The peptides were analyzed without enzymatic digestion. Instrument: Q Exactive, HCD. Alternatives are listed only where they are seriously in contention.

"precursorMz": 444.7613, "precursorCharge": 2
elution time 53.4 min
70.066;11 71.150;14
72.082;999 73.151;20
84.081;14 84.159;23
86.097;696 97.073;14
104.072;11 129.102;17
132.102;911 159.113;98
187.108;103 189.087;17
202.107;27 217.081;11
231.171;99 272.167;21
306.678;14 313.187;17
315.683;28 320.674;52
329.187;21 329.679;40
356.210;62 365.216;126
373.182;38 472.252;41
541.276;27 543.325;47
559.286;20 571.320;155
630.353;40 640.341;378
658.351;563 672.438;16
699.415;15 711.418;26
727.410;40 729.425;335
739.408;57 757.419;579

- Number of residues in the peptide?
  Residues: 8.

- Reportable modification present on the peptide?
  Negative.

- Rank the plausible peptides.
  SERVVSVL
Match confidence: 99%

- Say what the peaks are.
  immonium V	72.08
immonium L/I	86.10
y1	132.10
internal VS-CO	159.11
internal VS	187.11
a2	189.09
b2	217.08
y2	231.17
b6-H2O^2	320.67
b6^2	329.68
b3	373.18
b4	472.25
a5	543.33
b5	571.32
a6	630.35
b6-H2O	640.34
b6	658.35
y6	672.44
a7	729.43
b7-H2O	739.41
b7	757.42

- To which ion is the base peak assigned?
  m/z 72.082 = immonium V; the immonium ion of valine.

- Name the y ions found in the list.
  y1, y2 and y6.

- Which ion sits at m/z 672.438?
  You are looking at y6 at m/z 672.438, which corresponds to the last 6 residues (RVVSVL), charge 1+.

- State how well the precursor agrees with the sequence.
  With a calculated m/z of 444.7611, the error comes to +0.5 ppm.